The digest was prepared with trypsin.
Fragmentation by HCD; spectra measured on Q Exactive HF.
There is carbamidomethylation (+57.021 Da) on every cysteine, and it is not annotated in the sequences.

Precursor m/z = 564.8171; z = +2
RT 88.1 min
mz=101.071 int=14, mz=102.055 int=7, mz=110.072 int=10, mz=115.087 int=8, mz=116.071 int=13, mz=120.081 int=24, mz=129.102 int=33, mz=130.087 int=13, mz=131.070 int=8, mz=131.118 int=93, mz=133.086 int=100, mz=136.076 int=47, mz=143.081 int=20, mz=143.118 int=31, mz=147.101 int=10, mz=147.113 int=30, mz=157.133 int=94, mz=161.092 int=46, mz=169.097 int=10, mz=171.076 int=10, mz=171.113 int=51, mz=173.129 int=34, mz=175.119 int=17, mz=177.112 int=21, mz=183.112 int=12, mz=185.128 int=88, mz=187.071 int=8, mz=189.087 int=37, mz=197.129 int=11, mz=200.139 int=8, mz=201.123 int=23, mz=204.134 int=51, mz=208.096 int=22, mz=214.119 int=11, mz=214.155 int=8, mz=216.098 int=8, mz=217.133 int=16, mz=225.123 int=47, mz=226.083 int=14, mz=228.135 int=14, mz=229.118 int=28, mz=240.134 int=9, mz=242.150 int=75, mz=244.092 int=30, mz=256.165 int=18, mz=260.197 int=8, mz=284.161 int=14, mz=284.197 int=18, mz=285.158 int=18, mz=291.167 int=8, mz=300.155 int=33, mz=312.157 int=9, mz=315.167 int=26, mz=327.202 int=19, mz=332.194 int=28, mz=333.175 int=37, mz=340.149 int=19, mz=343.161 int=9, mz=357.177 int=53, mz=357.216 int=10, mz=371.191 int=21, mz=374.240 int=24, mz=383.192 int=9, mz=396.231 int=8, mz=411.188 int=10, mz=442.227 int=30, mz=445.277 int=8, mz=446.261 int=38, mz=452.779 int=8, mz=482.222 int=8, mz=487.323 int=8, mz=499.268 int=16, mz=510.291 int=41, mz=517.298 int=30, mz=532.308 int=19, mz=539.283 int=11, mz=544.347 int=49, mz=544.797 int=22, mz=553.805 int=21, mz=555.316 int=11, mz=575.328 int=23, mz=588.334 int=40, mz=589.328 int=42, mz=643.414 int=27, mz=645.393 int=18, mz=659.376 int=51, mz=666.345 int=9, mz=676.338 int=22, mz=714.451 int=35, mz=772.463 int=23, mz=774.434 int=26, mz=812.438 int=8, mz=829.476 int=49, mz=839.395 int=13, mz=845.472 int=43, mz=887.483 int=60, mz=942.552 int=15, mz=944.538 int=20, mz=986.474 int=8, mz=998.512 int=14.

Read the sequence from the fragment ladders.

Precursor m/z = 564.8171, charge = 2+, neutral mass = 1127.620 Da.

y ladder (C-terminus first), start = water + proton (19.018):
y1 147.113: +128.095 = K
y2 204.134: +57.021 = G
y3 333.175: +129.041 = E
y4 446.261: +113.086 = L/I
y5 517.298: +71.037 = A
y6 588.334: +71.036 = A
y7 659.376: +71.042 = A
y8 772.463: +113.087 = L/I
y9 887.483: +115.020 = D
Spacing between the final y ion and MH+: 241.14 = a gap (could be L/I + Q, in either order)

b fragments, read from the N-terminus, starting with one proton (1.007):
b2 242.150: +241.143 = a gap (could be L/I + Q, in either order)
b3 357.177: +115.027 = D

Result: [241.143]DLAAALEGK, incomplete where a mass is shown. Read L as L or I.

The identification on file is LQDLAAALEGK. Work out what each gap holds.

LQ accounts for the 241.143 gap (calc. 241.143).
Its calculated mass is 1127.619 Da, and the precursor gives 1127.620.

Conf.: firm
Ion assignments: 101.071 = immonium Q, 102.055 = immonium E, 129.102 = y1-H2O, 130.087 = y1-NH3, 147.113 = y1, 204.134 = y2, 214.119 = int(AAA), 214.155 = a2, 225.123 = b2-NH3, 242.150 = b2, 256.165 = int(LAA), 300.155 = int(DLA), 315.167 = y3-H2O, 327.202 = int(LAAA), 333.175 = y3, 340.149 = b3-NH3, 357.177 = b3, 371.191 = int(DLAA), 446.261 = y4, 499.268 = y10-H2O^2, 517.298 = y5, 588.334 = y6, 659.376 = y7, 666.345 = b7-NH3, 772.463 = y8, 887.483 = y9, 998.512 = y10-NH3